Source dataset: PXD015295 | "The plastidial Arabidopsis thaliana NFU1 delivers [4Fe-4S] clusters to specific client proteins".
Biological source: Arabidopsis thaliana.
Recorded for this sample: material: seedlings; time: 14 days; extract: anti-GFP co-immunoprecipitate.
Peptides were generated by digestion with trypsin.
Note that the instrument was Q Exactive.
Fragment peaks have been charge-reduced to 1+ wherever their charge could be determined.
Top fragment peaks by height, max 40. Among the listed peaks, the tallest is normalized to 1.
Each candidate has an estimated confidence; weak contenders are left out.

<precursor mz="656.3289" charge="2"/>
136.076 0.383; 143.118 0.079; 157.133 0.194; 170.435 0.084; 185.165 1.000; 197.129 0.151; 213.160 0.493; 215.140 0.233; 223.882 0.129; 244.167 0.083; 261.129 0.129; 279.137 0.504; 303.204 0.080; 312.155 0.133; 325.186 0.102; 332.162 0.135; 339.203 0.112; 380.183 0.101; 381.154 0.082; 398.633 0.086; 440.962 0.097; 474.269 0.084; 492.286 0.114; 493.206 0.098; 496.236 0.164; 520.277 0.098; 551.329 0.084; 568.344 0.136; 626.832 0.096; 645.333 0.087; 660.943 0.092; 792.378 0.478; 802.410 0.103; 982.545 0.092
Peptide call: VLGSYPVDTTM[+15.9949]L (fairly confident)
Chemical formula: C58H94N12O20S; Precursor error: +0.3 ppm; Explained intensity: 62%; Bonds covered: 4 of 11; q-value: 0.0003; Residues the ladder does not order: V1-L2, G3-Y5, P6-T9, M11-L12
Assigned peaks:
mz,ion
279.14,y2
380.18,y3
792.38,y7
213.16,b2
520.28,b5
215.14,y2-CH4SO
261.13,y2-H2O
339.20,b4-H2O
185.17,a2
197.13,internal PV
312.16,internal PVD
136.08,Imm-Y